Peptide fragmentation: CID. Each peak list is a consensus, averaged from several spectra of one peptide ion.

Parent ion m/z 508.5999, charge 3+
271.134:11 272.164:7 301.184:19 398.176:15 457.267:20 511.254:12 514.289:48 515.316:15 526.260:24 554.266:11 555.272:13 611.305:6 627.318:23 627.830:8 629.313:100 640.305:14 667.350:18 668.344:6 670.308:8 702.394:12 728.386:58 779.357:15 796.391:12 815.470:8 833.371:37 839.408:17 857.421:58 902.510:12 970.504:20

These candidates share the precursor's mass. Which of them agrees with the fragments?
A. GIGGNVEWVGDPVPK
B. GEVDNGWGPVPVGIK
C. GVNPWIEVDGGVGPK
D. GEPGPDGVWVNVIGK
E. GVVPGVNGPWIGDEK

C, i.e. GVNPWIEVDGGVGPK. Matched b and y ion counts: 1 for A, 0 for B, 12 for C, 1 for D and 0 for E.

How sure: 99%
Labelled peaks:
mz,ion
271.134,b3+
301.184,y3+
398.176,int. NPW
457.267,y5+
511.254,int. NPWI
514.289,y6+
526.260,int. PWIE
554.266,b5+
611.305,y7-H2O+
627.318,y12++
627.830,y12++ M+1
629.313,y7+
667.350,b6+
668.344,b6+ M+1
728.386,y8+
779.357,b7-NH3+
796.391,b7+
839.408,y9-H2O+
857.421,y9+
970.504,y10+